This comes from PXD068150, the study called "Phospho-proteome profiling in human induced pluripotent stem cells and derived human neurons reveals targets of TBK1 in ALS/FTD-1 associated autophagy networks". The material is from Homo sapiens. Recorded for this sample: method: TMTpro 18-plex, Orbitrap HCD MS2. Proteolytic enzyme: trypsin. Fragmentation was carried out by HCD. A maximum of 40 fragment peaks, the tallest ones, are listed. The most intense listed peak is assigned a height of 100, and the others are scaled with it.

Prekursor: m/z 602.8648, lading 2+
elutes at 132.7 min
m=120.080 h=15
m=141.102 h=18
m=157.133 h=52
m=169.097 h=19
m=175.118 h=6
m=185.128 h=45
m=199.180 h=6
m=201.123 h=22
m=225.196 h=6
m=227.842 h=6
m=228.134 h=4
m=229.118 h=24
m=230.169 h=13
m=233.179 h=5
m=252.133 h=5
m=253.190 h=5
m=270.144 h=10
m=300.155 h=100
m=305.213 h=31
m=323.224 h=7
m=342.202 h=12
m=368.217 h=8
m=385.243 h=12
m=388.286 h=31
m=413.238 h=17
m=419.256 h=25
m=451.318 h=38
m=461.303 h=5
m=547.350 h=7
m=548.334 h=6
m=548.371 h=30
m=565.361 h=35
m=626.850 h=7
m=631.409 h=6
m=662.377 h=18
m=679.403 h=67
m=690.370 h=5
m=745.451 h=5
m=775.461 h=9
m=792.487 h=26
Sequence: ALDLLNNK[TMTpro], probability 0.99
Modifications: a TMTpro tag on K8
Chemical formula: C47[13C]7H94N12[15N]2O16
Calculated mass: 1203.7148 Da
Precursor mass error: +0.2 ppm
Explained intensity: 68%
Organism: Homo sapiens
Stretches of unproven order: A1-L2
Ion assignments:
- b3, 300.155
- y3, 679.403
- a2, 157.133
- b2, 185.128
- y1, 451.318
- y2, 565.361
- tag ion, 305.213
- y4, 792.487
- int(LD), 229.118
- int(LD-CO), 201.123
- y3-NH3, 662.377
- b4, 413.238
- int(LDL), 342.202
- a4, 385.243
- y4-NH3, 775.461
- y2-H2O, 547.350
- y2-NH3, 548.334
- int(LN), 228.134